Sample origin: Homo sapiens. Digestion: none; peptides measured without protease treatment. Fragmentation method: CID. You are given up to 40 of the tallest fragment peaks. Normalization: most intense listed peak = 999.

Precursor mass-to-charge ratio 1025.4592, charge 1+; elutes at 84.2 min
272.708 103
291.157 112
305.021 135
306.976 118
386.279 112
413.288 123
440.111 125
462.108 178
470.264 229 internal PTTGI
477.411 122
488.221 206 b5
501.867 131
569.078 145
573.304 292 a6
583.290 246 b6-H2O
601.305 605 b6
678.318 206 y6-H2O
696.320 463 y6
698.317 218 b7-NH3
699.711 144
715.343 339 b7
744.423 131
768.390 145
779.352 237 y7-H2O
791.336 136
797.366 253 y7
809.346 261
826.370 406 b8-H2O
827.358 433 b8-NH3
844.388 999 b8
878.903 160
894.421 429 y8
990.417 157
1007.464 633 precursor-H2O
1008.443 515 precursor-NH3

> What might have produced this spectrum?
MPTTGINEY 99%